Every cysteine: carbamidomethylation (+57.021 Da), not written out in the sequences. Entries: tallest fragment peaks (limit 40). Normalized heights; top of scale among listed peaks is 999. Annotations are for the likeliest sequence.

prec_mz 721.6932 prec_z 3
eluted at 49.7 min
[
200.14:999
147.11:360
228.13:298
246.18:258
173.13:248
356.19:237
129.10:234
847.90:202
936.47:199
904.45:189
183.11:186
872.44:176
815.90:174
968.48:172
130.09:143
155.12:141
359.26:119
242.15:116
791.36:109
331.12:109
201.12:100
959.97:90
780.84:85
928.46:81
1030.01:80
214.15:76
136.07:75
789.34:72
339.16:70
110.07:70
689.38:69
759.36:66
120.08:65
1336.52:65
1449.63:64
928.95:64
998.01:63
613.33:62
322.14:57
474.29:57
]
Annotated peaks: 129.10 y1-H2O | 130.09 y1-NH3 | 147.11 y1 | 200.14 a2 | 214.15 int(LQ-CO) | 228.13 b2 | 242.15 int(LQ) | 246.18 y2 | 331.12 int(SQD) | 339.16 b3-NH3 | 356.19 b3 | 359.26 y3 | 474.29 y4 | 689.38 y6 | 759.36 y13-CH4SO++ | 791.36 y13++ | 815.90 y14-CH4SO++ | 847.90 y14++ | 872.44 y15-CH4SO++ | 904.45 y15++ | 936.47 y16-CH4SO++ | 959.97 y16-NH3++ | 968.48 y16++
Ranking: {"NLQLLM[+15.9949]DRVDEMSQDIVK": 0.50, "NLQLLMDRVDEM[+15.9949]SQDIVK": 0.50}
Positional isomers that this scan does not fully resolve.
Protein: Eukaryotic translation initiation factor 3 subunit H (EIF3H, O15372)
Protein positions: 242-259
Species: Homo sapiens

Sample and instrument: Species of origin: Homo sapiens. The peptides result from digestion with trypsin. Acquisition details: instrument Orbitrap Exploris 480, fragmentation HCD.